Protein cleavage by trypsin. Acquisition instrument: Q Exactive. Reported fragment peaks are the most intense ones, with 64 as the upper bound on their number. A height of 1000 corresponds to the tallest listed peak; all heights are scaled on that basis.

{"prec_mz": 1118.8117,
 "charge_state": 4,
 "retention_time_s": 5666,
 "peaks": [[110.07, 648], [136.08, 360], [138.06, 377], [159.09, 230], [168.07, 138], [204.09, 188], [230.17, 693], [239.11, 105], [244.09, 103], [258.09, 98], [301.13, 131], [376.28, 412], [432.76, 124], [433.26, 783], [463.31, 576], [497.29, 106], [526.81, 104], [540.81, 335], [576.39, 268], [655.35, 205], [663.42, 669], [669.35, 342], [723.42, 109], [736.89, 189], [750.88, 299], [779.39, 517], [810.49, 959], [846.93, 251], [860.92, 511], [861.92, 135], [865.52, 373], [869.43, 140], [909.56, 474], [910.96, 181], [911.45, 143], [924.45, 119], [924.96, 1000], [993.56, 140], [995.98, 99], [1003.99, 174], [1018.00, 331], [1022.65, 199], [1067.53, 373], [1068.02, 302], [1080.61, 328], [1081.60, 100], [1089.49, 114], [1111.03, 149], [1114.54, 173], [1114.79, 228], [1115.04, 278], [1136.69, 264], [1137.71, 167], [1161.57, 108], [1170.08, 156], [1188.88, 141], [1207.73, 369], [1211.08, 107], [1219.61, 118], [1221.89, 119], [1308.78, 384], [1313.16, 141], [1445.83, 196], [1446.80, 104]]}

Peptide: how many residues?
Length: 32 residues.

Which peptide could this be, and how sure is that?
{"[+229.1629]-YK[+229.1629]DQSPC[+57.0215]YGYQWVSAENEEAYHTANLVFSLSK[+229.1629]": 0.99}

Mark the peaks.
110.07 = Imm-H | 136.08 = Imm-Y | 159.09 = Imm-W | 230.17 = tag ion | 239.11 = internal HT | 244.09 = internal DQ | 258.09 = internal PC[+57.0215] | 301.13 = internal YH | 376.28 = y1+ | 433.26 = b3++ | 463.31 = y2+ | 497.29 = b4++ | 540.81 = b5++ | 576.39 = y3+ | 663.42 = y4+ | 669.35 = b7++ | 723.42 = y11++ | 750.88 = b8++ | 779.39 = b9++ | 810.49 = y5+ | 860.92 = b10++ | 865.52 = b3+ | 909.56 = y6+ | 924.96 = b11++ | 993.56 = b4+ | 1018.00 = b12++ | 1022.65 = y7+ | 1067.53 = b13++ | 1080.61 = b5+ | 1114.54 = parent-NH3++++ | 1114.79 = parent-NH3++++ isotope | 1115.04 = parent-NH3++++ 2nd isotope | 1136.69 = y8+ | 1161.57 = y19-NH3++ | 1170.08 = y19++ | 1207.73 = y9+ | 1211.08 = b16++ | 1219.61 = y20++ | 1308.78 = y10+ | 1445.83 = y11+

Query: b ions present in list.
b3, b4, b5, b7, b8, b9, b10, b11, b12, b13 and b16.

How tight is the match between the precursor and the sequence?
The m/z calculates to 1118.8083, so the error is +3.1 ppm.